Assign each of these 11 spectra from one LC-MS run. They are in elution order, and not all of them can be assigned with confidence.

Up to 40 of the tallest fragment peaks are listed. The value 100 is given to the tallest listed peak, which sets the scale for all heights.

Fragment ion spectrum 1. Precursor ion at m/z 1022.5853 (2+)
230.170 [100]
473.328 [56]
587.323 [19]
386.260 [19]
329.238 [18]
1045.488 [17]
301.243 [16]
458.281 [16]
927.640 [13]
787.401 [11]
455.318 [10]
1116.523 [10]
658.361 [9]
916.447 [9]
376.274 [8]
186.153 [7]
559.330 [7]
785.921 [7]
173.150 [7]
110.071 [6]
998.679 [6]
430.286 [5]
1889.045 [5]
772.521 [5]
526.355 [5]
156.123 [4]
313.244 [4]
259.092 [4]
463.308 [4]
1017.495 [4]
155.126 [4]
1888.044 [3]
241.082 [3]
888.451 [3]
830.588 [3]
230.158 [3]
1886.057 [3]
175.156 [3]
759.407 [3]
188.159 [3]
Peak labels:
  230.170 whole tag
  241.082 internal-EE-H2O
  259.092 internal-EE
  301.243 a1
  329.238 b1
  376.274 y1
  430.286 a2
  455.318 y2-H2O
  458.281 b2
  473.328 y2
  526.355 internal-APK(+229.16)
  559.330 a3
  587.323 b3
  658.361 b4
  759.407 a5
  785.921 b10 2+
  787.401 b5
  830.588 y3
  888.451 a6
  916.447 b6
  927.640 y4
  998.679 y5
  1017.495 a7
  1045.488 b7
  1116.523 b8
What it could be: {"(+229.16)-VEEAEEEAPK(+229.16)PK(+229.16) isolated at M+1": "confident"}
Theoretical neutral mass: 2042.1504 Da
Explained intensity: 82%
Backbone bonds with an ion: 11 of 11
Neutral mass: 2043.156 Da (M+1 peak)
Residues whose order the peaks leave open: none

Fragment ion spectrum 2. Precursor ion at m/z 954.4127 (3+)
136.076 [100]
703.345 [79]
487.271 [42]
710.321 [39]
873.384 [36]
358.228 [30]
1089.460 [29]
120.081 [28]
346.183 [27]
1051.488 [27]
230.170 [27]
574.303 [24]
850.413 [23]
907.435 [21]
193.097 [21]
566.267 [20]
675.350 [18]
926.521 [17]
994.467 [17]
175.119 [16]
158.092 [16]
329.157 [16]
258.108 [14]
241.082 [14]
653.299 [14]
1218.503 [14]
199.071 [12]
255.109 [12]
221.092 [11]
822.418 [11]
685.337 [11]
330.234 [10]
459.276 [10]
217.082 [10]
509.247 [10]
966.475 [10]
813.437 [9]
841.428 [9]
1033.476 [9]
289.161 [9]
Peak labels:
  120.081 imm(F)
  136.076 imm(Y)
  158.092 y1-NH3
  175.119 y1
  193.097 internal-GY-CO
  199.071 internal-ES-H2O
  217.082 internal-ES
  221.092 internal-GY
  230.170 whole tag
  258.108 internal-QE
  289.161 y3
  329.157 y4-NH3
  330.234 a1
  346.183 y4
  358.228 b1
  459.276 a2
  487.271 b2
  509.247 y5
  566.267 y6
  574.303 b3
  653.299 y7
  675.350 a4
  685.337 b4-H2O
  703.345 b4
  710.321 y8
  822.418 a5
  850.413 b5
  873.384 y9
  907.435 b6
  966.475 a7
  994.467 b7
  1033.476 b8-H2O
  1051.488 b8
  1089.460 y11
  1218.503 y12
What it could be: {"(+229.16)-QESEFGSGYGDGAQESEYGSGYGGGR isolated at M+1": "confident"}
Theoretical neutral mass: 2859.2059 Da
Explained intensity: 93%
Backbone bonds with an ion: 18 of 25
Source protein: Uncharacterized protein (KIW84_011824, A0A9D5BFW8)
Neutral mass: 2860.216 Da (M+1 peak)
Residues whose order the peaks leave open: Y9-Q14, S16-E17

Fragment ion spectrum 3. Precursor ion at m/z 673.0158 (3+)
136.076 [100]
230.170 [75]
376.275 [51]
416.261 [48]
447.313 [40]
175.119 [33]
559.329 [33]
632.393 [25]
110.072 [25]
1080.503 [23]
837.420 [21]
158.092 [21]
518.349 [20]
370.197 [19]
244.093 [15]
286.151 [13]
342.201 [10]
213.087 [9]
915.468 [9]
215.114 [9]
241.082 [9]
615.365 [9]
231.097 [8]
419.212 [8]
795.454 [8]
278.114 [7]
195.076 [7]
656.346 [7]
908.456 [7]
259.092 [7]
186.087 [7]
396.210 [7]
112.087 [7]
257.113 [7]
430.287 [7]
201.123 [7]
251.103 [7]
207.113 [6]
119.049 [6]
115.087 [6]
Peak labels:
  136.076 imm(Y)
  158.092 internal-NA-CO
  186.087 internal-NA
  230.170 whole tag
  244.093 internal-AGD
  278.114 internal-YN
  376.275 y1
  419.212 b4 2+
  430.287 y2-NH3
  447.313 y2
  518.349 y3
  559.329 b2
  615.365 y4-NH3
  632.393 y4
  656.346 b3-H2O
  795.454 y5
  837.420 b4
  908.456 b5
  1080.503 b7
What it could be: {"(+229.16)-TK(+100.02)DYAGDAAYNAAK(+229.16)": "fairly confident"}
Theoretical neutral mass: 2016.0206 Da
Precursor error: +2.5 ppm
Explained intensity: 65%
Backbone bonds with an ion: 9 of 13
Source protein: Uncharacterized protein (KIW84_040763, A0A9D5AKI1)
Neutral mass: 2016.026 Da
Residues whose order the peaks leave open: T1-K2, D3-Y4, G6-D7

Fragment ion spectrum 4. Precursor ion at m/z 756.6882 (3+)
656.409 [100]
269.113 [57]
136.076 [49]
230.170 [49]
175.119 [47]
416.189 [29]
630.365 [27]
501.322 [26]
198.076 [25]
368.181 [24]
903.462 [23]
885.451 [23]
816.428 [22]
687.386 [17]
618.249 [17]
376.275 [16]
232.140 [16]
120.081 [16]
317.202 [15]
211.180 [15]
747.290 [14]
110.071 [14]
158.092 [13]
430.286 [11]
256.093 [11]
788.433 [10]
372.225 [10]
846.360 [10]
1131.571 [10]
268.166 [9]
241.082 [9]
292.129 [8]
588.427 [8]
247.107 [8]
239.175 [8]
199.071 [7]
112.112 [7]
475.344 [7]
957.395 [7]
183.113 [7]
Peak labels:
  136.076 imm(Y)
  158.092 y1-NH3
  175.119 y1
  230.170 whole tag
  232.140 y2
  292.129 internal-YQ
  317.202 b1
  416.189 y4
  430.286 b2
  501.322 b3
  618.249 y6
  630.365 b4
  687.386 b5
  747.290 y7
  788.433 a6
  816.428 b6
  846.360 y8
  885.451 b7-H2O
  903.462 b7
  957.395 y9-NH3
  1131.571 b9
What it could be: {"(+229.16)-SLAEGESVEYQVESDSD(-18.01)GR": "tentative", "(+229.16)-SLAEGESVEYQVESDS(-18.01)DGR": "tentative"}
The site of the modification is ambiguous.
Source protein: Uncharacterized protein (KIW84_073946, A0A9D4VQJ5)
Neutral mass: 2267.043 Da

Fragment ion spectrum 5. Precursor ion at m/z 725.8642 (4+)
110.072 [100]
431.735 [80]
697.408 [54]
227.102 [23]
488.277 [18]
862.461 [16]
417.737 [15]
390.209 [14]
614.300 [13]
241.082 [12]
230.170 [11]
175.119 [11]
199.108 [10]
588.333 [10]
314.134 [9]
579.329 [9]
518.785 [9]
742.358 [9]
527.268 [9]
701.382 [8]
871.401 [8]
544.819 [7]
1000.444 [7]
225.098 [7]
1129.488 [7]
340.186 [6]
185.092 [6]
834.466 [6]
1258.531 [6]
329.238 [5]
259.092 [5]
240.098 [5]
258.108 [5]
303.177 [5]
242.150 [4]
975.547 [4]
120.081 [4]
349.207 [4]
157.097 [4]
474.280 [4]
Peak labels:
  110.072 imm(H)
  157.097 internal-SP-CO
  175.119 y1
  185.092 internal-SP
  199.108 internal-PE-CO
  225.098 internal-SH
  227.102 internal-PE
  230.170 whole tag
  240.098 internal-QE-H2O
  241.082 internal-EE-H2O
  242.150 internal-LQ
  258.108 internal-QE
  259.092 internal-EE
  303.177 y2
  314.134 internal-SPE
  329.238 b1
  340.186 internal-PEL
  390.209 y3
  431.735 b6 2+
  488.277 b7 2+
  527.268 y4
  544.819 b8 2+
  579.329 b9-H2O 2+
  588.333 b9 2+
  614.300 y5
  701.382 b11 2+
  742.358 y6
  834.466 a6
  862.461 b6
  871.401 y7
  975.547 b7
  1000.444 y8
  1129.488 y9
  1258.531 y10
What it could be: {"(+229.16)-VED(-18.01)GLHIISPELQEEEEQSHSQR": "tentative", "(+229.16)-VE(-18.01)DGLHIISPELQEEEEQSHSQR": "doubtful"}
The site of the modification is ambiguous.
Neutral mass: 2899.428 Da

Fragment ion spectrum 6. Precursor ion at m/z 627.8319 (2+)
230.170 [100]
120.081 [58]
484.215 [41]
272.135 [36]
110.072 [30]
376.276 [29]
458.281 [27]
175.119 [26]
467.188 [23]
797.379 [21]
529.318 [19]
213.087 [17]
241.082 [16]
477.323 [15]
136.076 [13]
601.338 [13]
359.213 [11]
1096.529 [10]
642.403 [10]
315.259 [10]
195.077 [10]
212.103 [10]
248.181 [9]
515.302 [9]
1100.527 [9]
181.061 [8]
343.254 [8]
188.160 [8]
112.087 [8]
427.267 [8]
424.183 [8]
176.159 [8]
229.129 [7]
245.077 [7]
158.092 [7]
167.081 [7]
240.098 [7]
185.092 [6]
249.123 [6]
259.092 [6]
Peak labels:
  112.087 imm(R-NH3)
  158.092 y1-NH3
  175.119 y1
  230.170 whole tag
  272.135 y2
  315.259 a1
  343.254 b1
  458.281 b2
  467.188 y4-NH3
  484.215 y4
  529.318 b3
  642.403 b4
  797.379 y7
What it could be: {"(+229.16)-LDALEPDN(-17.03)R": "leaning"}
Neutral mass: 1253.649 Da

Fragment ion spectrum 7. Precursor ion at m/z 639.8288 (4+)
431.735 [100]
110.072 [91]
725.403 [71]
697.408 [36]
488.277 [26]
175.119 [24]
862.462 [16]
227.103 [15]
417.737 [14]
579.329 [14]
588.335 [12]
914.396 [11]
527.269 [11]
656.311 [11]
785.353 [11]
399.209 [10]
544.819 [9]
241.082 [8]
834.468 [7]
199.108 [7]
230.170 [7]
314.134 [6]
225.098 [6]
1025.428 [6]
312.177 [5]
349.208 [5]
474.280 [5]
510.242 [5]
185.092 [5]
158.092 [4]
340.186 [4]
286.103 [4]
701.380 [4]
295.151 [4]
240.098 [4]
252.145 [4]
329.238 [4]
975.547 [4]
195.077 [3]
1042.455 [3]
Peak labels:
  110.072 imm(H)
  158.092 y1-NH3
  175.119 y1
  185.092 internal-SP
  199.108 internal-PE-CO
  225.098 internal-SH
  227.103 internal-PE
  230.170 whole tag
  295.151 y2-NH3
  312.177 y2
  314.134 internal-SPE
  329.238 b1
  340.186 internal-PEL
  399.209 y3
  431.735 b6 2+
  488.277 b7 2+
  510.242 y4-NH3
  527.269 y4
  544.819 b8 2+
  579.329 b9-H2O 2+
  588.335 b9 2+
  656.311 y5
  697.408 a5
  701.380 b11 2+
  725.403 b5
  785.353 y6
  834.468 a6
  862.462 b6
  914.396 y7
  975.547 b7
  1025.428 y8-NH3
  1042.455 y8
What it could be: {"(+229.16)-VED(-18.01)GLHIISPELQEEEQSHR": "tentative", "(+229.16)-VE(-18.01)DGLHIISPELQEEEQSHR": "doubtful"}
The site of the modification is ambiguous.
Source protein: Cupin type-1 domain-containing protein (KIW84_061704, A0A9D4W4Y0)
Neutral mass: 2555.286 Da

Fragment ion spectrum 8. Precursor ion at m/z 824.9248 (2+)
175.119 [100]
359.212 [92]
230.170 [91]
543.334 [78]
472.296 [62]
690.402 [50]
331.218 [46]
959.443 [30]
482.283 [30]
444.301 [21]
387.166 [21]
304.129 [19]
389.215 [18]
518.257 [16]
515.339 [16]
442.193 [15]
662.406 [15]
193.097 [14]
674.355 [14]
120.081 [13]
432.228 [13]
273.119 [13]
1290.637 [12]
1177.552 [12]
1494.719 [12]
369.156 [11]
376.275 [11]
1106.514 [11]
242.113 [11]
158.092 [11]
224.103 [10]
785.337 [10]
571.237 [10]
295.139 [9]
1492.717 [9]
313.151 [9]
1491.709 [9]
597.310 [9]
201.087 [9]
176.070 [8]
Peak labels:
  120.081 imm(F)
  158.092 y1-NH3
  175.119 y1
  201.087 internal-AQ(+0.98)
  224.103 internal-PGS-H2O
  230.170 whole tag
  242.113 internal-PGS
  273.119 y2-NH3
  313.151 internal-PGSA
  331.218 a1
  359.212 b1
  389.215 y3
  442.193 internal-PGSAQ(+0.98)
  444.301 a2
  472.296 b2
  515.339 a3
  518.257 y4
  543.334 b3
  571.237 internal-PGSAQ(+0.98)E
  662.406 a4
  690.402 b4
  959.443 y9
  1106.514 y10
  1177.552 y11
  1290.637 y12
What it could be: {"(+229.16)-ELAFPGSAQ(+0.98)EVDR": "fairly confident"}
Theoretical neutral mass: 1647.8307 Da
Precursor error: +2.6 ppm
Explained intensity: 79%
Backbone bonds with an ion: 7 of 12
Neutral mass: 1647.835 Da
Residues whose order the peaks leave open: P5-Q9, V11-D12

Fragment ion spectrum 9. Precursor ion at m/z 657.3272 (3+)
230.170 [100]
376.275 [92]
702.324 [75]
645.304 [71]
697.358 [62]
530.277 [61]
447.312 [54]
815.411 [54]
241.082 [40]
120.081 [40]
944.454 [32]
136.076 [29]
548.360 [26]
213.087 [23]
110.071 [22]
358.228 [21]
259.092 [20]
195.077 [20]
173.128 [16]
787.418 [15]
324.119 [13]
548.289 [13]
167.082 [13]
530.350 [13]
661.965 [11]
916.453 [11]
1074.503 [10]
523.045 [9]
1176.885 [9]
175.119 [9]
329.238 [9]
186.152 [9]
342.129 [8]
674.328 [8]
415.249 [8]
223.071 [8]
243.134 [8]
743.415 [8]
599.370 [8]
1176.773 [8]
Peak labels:
  230.170 whole tag
  241.082 internal-EE-H2O
  243.134 internal-LE
  259.092 internal-EE
  358.228 b1
  376.275 y1
  415.249 b2
  447.312 y2
  530.277 b3
  530.350 y3-H2O
  548.360 y3
  645.304 b4
  674.328 a5
  697.358 y4
  702.324 b5
  787.418 a6
  815.411 b6
  916.453 a7
  944.454 b7
What it could be: {"[+229.1629]-QGDN[+0.9840]GLEETVC[+45.9877]TAK[+229.1629]": "fairly confident"}
Neutral mass: 1968.960 Da

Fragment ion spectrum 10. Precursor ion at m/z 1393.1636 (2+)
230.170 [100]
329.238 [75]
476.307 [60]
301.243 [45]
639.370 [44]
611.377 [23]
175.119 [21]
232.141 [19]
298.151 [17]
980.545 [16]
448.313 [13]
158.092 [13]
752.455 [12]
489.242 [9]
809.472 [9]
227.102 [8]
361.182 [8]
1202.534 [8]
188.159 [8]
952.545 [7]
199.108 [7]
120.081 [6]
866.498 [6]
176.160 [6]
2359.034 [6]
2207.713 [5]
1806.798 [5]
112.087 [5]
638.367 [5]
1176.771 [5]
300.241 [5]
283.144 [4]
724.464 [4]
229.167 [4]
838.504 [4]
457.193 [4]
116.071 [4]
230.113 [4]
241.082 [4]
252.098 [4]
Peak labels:
  112.087 imm(R-NH3)
  120.081 imm(F)
  158.092 y1-NH3
  175.119 y1
  199.108 internal-PE-CO
  227.102 internal-PE
  230.113 internal-TQ
  230.170 whole tag
  232.141 y2
  301.243 a1
  329.238 b1
  361.182 y3
  448.313 a2
  457.193 internal-PETE
  476.307 b2
  489.242 y4
  611.377 a3
  639.370 b3
  724.464 a4
  752.455 b4
  809.472 b5
  838.504 a6
  866.498 b6
  952.545 a7
  980.545 b7
  1202.534 y10
What it could be: {"(+229.16)-VFYLGGNPETEFPETQEEQQ(+0.98)GR": "fairly confident"}
Theoretical neutral mass: 2784.3082 Da
Precursor error: +1.6 ppm
Explained intensity: 87%
Backbone bonds with an ion: 12 of 21
Neutral mass: 2784.313 Da
Residues whose order the peaks leave open: P8-F12, P13-E18

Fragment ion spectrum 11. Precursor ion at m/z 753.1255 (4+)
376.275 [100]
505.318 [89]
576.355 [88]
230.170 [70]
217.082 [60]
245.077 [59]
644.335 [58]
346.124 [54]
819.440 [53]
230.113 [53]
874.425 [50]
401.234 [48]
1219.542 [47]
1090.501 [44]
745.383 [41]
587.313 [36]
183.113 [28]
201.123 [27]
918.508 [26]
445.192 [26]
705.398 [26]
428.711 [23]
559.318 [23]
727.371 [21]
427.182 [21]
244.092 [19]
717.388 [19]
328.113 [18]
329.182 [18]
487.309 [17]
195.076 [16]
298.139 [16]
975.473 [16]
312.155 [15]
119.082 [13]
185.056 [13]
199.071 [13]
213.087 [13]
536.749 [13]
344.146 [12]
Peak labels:
  183.113 internal-VT-H2O
  199.071 internal-TD-H2O
  201.123 internal-VT
  217.082 internal-TD
  230.113 internal-TQ
  230.170 whole tag
  244.092 internal-NE
  245.077 internal-DE
  328.113 internal-ETD-H2O
  329.182 internal-VTQ
  344.146 internal-DEV
  346.124 internal-ETD
  376.275 y1
  401.234 b2
  445.192 internal-TDEV
  487.309 y2-H2O
  505.318 y2
  559.318 a3
  576.355 y3
  587.313 b3
  644.335 b4
  705.398 y4
  717.388 a5
  727.371 b5-H2O
  745.383 b5
  819.440 y5
  874.425 b6
  918.508 y6
  975.473 b7
  1090.501 b8
  1219.542 b9
What it could be: {"(+229.16)-GNWGTETDEVTQVTDEVVNEAEK(+229.16) isolated at M+1": "confident"}
Theoretical neutral mass: 3007.4664 Da
Explained intensity: 90%
Backbone bonds with an ion: 14 of 22
Source protein: Hyaluronan/mRNA-binding protein domain-containing protein (KIW84_033284, A0A9D4XWH1)
Neutral mass: 3008.473 Da (M+1 peak)
Residues whose order the peaks leave open: G1-N2, V10-V17

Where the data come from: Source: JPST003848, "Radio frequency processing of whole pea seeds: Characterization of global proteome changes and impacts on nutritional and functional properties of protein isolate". The material is from Lathyrus oleraceus subsp. oleraceus. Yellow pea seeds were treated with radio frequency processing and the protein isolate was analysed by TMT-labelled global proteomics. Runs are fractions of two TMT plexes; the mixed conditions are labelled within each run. Sample details: material: seed protein isolate. Proteins were digested with trypsin. Tandem mass spectra were obtained on Q Exactive by means of HCD fragmentation.